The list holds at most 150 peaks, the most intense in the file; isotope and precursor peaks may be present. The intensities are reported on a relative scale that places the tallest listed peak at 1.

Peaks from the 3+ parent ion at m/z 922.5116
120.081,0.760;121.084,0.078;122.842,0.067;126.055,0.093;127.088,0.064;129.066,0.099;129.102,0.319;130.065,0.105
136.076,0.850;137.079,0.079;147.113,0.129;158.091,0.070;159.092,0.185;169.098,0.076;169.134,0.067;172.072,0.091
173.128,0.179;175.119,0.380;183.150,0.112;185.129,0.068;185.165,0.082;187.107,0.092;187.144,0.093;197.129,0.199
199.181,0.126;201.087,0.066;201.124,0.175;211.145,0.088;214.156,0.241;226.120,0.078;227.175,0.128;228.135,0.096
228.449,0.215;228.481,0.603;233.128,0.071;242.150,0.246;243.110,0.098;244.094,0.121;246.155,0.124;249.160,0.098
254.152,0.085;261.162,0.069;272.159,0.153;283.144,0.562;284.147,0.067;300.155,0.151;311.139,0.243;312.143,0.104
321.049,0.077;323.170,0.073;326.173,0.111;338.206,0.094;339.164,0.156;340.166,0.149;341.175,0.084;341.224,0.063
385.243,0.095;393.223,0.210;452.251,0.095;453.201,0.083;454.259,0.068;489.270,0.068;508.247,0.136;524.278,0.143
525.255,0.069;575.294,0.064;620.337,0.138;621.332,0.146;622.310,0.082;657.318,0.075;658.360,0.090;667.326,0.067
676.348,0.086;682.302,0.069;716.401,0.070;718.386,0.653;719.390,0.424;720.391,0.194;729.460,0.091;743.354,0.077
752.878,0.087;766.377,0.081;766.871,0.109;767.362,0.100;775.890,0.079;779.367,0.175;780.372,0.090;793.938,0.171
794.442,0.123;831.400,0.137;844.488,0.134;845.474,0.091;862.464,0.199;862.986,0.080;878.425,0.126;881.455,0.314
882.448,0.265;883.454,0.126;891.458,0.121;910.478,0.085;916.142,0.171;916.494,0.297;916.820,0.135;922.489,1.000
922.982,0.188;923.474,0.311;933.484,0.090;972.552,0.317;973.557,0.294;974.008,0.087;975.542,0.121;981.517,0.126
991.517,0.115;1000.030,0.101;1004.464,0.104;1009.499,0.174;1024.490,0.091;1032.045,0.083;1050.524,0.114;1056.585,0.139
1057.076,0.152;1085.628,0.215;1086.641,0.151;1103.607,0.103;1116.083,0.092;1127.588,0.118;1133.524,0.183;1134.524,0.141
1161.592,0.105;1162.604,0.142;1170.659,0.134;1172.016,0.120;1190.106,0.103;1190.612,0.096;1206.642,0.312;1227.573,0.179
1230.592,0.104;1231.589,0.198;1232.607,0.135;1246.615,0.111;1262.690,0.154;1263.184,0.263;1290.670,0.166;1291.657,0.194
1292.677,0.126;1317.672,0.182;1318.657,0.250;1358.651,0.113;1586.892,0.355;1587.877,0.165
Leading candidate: QLLADIIQFHPGDTLKEILSLSASR
Reliability: probable
Chemical formula: C124H205N33O38 | Explained intensity: 22% | From protein: Ras GTPase-activating-like protein IQGAP3 (IQGAP3, Q86VI3) | Residues: 1371-1395
Peaks accounted for:
mz,ion
120.081,F immonium
175.119,y1
1586.892,y15
916.494,prec-H2O^3+
1263.184,y23^2+ isotope
242.150,b2
214.156,a2
1085.628,y10-H2O
862.464,y16^2+
793.938,y15^2+
1262.690,y23^2+
272.159,int. LSA
300.155,int. LAD
1086.641,y10-H2O isotope
524.278,b5-NH3
1162.604,b10-NH3
1056.585,y19^2+
620.337,y6
916.820,prec-H2O^3+ isotope
794.442,y15^2+ isotope
975.542,y9
991.517,y18-NH3^2+
1000.030,y18^2+
338.206,b3-NH3
658.360,b12-H2O^2+
254.152,int. LSA-H2O
121.084,F immonium isotope
158.091,y1-NH3
716.401,y7-NH3

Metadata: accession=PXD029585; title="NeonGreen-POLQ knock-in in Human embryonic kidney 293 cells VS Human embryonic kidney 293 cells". Sample source (organism): Homo sapiens. Experimental condition: strain: HEK-293T; material: nuclear extract; extract: mNeonGreen-Trap immunoprecipitation. Enzymatic digestion was performed using trypsin. Tandem mass spectra were obtained on Orbitrap Exploris 480 by means of HCD fragmentation.